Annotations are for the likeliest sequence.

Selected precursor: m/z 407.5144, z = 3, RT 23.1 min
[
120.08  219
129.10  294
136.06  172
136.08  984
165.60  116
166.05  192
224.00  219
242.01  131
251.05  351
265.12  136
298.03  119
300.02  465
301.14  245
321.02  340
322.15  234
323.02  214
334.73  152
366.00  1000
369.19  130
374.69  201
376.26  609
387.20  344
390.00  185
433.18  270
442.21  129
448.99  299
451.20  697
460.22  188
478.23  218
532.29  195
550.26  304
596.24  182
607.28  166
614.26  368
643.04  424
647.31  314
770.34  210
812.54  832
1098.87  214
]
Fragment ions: 166.05 -> y(1), 322.15 -> y(2), 451.20 -> y(3), 614.26 -> y(4), 478.23 -> b(4), 607.28 -> b(5), 770.34 -> b(6), 387.20 -> y(3)-CH4SO, 433.18 -> y(3)-H2O, 550.26 -> y(4)-CH4SO, 596.24 -> y(4)-H2O, 460.22 -> b(4)-H2O, 120.08 -> imm. F, 136.08 -> imm. Y
Best match: KFDSEYERM[+15.9949]
Probability: 0.99
Modified residues: oxidation on M9; Monoisotopic mass: 1219.5179 Da; Backbone bonds with an ion: 5 of 8; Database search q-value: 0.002; Source protein: Matrin-3 (MATR3, P43243); Position in protein: 245-253; Measured neutral mass: 1219.521 Da; Residues the ladder does not order: K1-S4

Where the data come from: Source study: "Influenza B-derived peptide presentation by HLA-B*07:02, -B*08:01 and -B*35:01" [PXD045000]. This one is from Homo sapiens. Was there a digestion step? No, the peptides were measured without protease treatment. The instrument in this experiment was Q Exactive.